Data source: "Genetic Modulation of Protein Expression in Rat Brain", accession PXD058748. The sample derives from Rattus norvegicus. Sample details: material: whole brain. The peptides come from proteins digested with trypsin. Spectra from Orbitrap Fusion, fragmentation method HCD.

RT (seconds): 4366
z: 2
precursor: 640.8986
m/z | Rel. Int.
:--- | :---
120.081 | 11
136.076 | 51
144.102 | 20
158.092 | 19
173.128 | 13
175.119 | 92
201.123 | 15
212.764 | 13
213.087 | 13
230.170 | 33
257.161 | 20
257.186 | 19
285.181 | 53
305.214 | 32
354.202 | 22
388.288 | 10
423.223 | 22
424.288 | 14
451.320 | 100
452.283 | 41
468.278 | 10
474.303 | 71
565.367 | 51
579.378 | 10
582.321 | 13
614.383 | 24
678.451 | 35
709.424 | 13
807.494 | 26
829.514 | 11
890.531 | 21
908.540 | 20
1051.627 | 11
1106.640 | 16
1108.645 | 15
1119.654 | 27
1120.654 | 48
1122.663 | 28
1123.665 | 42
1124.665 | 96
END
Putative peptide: [+304.2071]-FLLETVVR (0.99)
Modified residues: a TMTpro tag on the N-terminus | Monoisotopic mass: 1279.7825 Da | Share of listed intensity explained: 39% | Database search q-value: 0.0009 | Protein's organism: Rattus norvegicus | Neutral mass: 1279.783 Da | Order not fixed by the main ion series: none
Fragment ions: {"y1+": 175.12, "y4+": 474.30, "b2+": 565.37, "b1+": 452.28, "b3+": 678.45, "intact tag": 305.21, "b4+": 807.49, "b5-H2O+": 890.53, "y2-NH3+": 257.16, "b5+": 908.54, "y1-NH3+": 158.09, "a1+": 424.29, "y7+": 829.51, "imm. F": 120.08}